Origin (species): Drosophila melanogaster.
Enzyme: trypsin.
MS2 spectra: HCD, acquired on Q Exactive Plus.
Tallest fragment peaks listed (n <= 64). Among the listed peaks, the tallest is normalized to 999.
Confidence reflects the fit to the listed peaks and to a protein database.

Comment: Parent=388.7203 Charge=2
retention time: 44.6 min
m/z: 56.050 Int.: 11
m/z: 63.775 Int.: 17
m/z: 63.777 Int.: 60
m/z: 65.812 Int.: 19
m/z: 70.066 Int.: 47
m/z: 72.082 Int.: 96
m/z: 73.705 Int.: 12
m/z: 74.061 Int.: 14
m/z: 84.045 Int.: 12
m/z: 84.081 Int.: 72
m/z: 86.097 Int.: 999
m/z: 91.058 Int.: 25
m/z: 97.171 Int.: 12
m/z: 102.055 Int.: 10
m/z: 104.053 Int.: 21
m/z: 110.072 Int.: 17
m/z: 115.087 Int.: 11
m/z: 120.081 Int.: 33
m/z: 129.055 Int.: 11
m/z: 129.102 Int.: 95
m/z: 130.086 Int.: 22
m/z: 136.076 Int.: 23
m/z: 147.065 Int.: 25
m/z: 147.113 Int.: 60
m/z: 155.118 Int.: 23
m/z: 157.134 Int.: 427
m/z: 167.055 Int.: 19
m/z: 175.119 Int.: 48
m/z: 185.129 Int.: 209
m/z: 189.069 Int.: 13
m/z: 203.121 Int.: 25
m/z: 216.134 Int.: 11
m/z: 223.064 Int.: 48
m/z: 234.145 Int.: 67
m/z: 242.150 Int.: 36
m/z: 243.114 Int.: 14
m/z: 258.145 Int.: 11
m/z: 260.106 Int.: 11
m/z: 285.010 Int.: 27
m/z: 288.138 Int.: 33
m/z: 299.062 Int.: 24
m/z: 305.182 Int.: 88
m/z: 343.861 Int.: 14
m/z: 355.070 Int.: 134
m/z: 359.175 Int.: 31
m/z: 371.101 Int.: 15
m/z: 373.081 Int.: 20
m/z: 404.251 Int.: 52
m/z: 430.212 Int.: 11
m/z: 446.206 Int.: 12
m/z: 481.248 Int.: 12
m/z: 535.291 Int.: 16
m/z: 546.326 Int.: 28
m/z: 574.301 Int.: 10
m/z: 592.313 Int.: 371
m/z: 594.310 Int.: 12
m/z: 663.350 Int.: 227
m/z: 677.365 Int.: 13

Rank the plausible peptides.
1. LAGMVASK | confident, 99%

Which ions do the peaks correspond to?
72.082 -> immonium V | 84.081 -> immonium K-NH3 | 86.097 -> immonium L/I | 104.053 -> immonium M | 129.102 -> y1-H2O | 130.086 -> y1-NH3 | 147.113 -> y1 | 157.134 -> a2 | 185.129 -> b2 | 189.069 -> int. GM | 216.134 -> y2-H2O | 234.145 -> y2 | 242.150 -> b3 | 258.145 -> int. VAS | 260.106 -> int. AGM | 288.138 -> int. GMV | 305.182 -> y3 | 359.175 -> int. AGMV | 404.251 -> y4 | 535.291 -> y5 | 574.301 -> y6-H2O | 592.313 -> y6 | 663.350 -> y7

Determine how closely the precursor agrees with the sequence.
The theoretical value, m/z 388.7204, yields a relative error of -0.2 ppm.

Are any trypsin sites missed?
No.

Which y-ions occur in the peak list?
y1, y2, y3, y4, y5, y6 and y7.